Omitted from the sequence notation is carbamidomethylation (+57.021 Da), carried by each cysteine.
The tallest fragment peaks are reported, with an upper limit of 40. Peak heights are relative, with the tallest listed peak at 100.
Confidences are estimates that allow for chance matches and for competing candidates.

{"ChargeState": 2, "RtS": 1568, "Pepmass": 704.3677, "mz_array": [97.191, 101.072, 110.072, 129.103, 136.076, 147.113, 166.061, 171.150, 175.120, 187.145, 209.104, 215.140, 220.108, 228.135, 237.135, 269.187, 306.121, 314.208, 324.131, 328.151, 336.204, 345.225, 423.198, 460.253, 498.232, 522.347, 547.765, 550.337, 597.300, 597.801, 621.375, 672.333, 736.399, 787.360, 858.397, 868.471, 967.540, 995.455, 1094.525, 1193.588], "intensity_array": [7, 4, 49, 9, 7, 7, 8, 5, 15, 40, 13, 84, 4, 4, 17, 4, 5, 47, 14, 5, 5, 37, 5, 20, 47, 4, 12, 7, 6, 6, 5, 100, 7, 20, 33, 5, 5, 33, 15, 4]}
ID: TLVVHADPDDLGR, very high, 99%
Modified residues: none | Molecular formula: C60H98N18O21 | Theoretical neutral mass: 1406.7154 Da | Share of listed intensity explained: 88% | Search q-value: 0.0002 | Neutral mass: 1406.721 Da
Assignments:
672.33: y6
215.14: b2
110.07: H immonium
498.23: y9++
314.21: b3
187.15: a2
345.23: y3
858.40: y8
995.46: y9
460.25: y4
787.36: y7
237.14: int(VH)
1094.53: y10
175.12: y1
324.13: int(HAD)
209.10: int(HA)
547.77: y10++
736.40: b7
550.34: b5
597.80: y11++ iso1
597.30: y11++
336.20: int(VVH)
621.38: b6
423.20: int(VHAD)
1193.59: y11

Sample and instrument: Enzyme: trypsin. The instrument was Q Exactive HF.